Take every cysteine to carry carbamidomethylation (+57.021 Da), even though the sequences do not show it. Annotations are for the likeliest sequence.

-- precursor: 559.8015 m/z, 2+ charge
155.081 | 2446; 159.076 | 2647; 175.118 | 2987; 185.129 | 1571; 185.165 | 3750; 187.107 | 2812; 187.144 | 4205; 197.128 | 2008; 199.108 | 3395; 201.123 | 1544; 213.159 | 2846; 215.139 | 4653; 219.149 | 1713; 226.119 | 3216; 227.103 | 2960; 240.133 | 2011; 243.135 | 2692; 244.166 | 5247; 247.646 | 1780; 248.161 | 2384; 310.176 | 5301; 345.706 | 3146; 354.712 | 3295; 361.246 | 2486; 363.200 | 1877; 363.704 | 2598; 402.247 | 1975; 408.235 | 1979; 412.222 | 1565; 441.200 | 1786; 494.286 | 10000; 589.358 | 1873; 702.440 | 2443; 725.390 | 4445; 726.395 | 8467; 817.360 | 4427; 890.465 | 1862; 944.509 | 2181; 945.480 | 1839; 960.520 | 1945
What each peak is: 248.16 y2, 361.25 y3, 589.36 y5, 702.44 y6, 960.52 y8, 159.08 b2
Proposed peptide: SAEELVEITK
Reliability: medium

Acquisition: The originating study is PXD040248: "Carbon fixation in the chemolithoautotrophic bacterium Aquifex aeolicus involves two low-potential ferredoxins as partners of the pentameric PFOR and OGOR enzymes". Species sampled: Aquifex aeolicus. Recorded for this sample: strain: VF5; material: cells; medium: SME mineral medium with thiosulfate under H2/CO2; time: late exponential phase; extract: total protein extract (5% SDS), S-Trap digestion. Digestion: trypsin. MS2 spectra: HCD, acquired on Q Exactive.